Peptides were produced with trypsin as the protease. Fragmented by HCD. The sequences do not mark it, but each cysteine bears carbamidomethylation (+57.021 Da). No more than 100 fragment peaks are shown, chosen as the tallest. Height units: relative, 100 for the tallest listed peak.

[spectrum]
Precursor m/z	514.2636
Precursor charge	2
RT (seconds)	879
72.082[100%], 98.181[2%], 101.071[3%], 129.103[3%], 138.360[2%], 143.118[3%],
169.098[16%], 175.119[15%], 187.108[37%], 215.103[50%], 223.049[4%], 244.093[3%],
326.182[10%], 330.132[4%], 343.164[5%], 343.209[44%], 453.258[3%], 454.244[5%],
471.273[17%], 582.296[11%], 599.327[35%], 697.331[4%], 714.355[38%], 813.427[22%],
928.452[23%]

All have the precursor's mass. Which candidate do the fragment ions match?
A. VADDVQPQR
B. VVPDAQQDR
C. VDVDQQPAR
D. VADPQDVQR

Best fit: C

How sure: high
Peak assignments: 175.119 [y1], 343.209 [y3], 471.273 [y4], 599.327 [y5], 714.355 [y6], 813.427 [y7], 928.452 [y8], 215.103 [b2], 326.182 [y3-NH3], 453.258 [y4-H2O], 454.244 [y4-NH3], 582.296 [y5-NH3], 697.331 [y6-NH3], 187.108 [a2], 169.098 [internal-PA], 244.093 [internal-DQ], 330.132 [internal-DVD], 343.164 [internal-VDQ], 72.082 [imm. V], 101.071 [imm. Q]